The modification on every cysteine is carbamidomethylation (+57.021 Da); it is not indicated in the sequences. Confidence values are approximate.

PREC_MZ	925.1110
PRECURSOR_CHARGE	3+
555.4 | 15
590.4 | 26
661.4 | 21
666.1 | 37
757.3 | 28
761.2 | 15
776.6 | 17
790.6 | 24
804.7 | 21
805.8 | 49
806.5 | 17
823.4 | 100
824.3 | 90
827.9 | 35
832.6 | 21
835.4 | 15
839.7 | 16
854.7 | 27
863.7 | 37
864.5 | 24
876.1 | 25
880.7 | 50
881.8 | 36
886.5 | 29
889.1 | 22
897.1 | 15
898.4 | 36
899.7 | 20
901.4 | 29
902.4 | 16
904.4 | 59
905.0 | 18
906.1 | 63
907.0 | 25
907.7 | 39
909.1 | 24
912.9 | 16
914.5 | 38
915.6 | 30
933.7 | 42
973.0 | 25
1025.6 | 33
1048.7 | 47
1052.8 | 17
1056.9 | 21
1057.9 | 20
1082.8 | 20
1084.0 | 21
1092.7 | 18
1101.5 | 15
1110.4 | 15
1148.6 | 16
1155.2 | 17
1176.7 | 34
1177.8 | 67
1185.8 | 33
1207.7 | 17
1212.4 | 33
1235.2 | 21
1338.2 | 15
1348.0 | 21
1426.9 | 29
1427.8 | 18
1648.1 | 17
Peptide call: VRDALTTEQLGYSYQDTGNAWASAR
Confidence: near certain
Modifications: none
Calculated mass: 2772.3103 Da
Matched intensity: 28%
Bond coverage: 10 of 24
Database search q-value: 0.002
Observed mass: 2772.311 Da
Ions assigned: [(555.4, "b5+"), (590.4, "y5+"), (661.4, "y6+"), (790.6, "b14-H2O++"), (832.6, "y8+"), (854.7, "b15-H2O++"), (863.7, "b15++"), (880.7, "y16++"), (933.7, "y9+"), (1048.7, "y10+"), (1092.7, "b20++"), (1110.4, "y20++"), (1176.7, "y11+"), (1185.8, "b21++"), (1212.4, "b22-H2O++"), (1348.0, "b12+"), (1426.9, "y13+"), (1427.8, "y13+ iso1")]

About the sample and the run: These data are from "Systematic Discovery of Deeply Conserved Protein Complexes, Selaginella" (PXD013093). Derived from Selaginella moellendorffii. Recorded for this sample: run type: fraction series; material: green tissue; extract: native protein extract, size exclusion chromatography; fraction: SEC fraction 33. The peptides result from digestion with trypsin. Analysis was carried out on Orbitrap Fusion Lumos. MS2 resolution: low (0.5 m/z tolerance).